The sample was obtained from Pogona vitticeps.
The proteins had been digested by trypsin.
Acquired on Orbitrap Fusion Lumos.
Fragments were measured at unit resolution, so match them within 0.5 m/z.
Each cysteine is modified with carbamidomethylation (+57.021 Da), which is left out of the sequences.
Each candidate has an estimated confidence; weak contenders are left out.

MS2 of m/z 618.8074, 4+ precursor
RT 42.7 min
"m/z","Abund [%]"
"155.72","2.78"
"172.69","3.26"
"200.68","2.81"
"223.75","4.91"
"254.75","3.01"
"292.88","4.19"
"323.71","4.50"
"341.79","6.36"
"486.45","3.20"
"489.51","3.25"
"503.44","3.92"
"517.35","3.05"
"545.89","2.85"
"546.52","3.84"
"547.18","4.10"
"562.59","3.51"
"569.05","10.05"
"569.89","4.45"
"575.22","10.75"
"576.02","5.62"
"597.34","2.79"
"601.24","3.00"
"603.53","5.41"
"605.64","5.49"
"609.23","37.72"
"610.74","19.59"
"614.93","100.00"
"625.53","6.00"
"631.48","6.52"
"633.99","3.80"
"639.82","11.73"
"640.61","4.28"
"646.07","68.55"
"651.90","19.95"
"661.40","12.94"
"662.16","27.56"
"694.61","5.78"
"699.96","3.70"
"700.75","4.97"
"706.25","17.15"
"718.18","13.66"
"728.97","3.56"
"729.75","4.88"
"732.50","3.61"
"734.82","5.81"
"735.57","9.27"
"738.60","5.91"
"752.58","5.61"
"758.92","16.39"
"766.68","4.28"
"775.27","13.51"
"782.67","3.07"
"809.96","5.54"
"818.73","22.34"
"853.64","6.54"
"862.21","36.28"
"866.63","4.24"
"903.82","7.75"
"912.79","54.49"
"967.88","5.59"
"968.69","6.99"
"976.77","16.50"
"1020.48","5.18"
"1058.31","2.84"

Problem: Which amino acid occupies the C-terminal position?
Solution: That is arginine (R).

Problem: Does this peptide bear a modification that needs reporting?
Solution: None.

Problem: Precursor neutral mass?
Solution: 2471.200 Da; that is (m/z − 1.00728) times 4.

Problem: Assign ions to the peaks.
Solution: 661.40 = y11^2; 718.18 = y12^2; 775.27 = y13^2; 818.73 = y14^2; 862.21 = y15^2; 575.22 = y15^3; 912.79 = y16^2; 976.77 = y17^2; 1020.48 = b10-H2O; 569.05 = y9^2 or y15-H2O^3

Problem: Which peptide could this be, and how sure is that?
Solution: QAASYQTSSNLGKTTCVLCARR
Reliability: very high, 99%

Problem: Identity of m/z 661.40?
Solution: The m/z 661.40 peak is y11^2, meaning the last 11 residues (GKTTCVLCARR), charge 2+.

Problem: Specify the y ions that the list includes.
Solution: y11, y12, y13, y14, y15, y16 and y17.

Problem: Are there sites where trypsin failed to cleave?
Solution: 2; cleavage was missed after K13 and R21.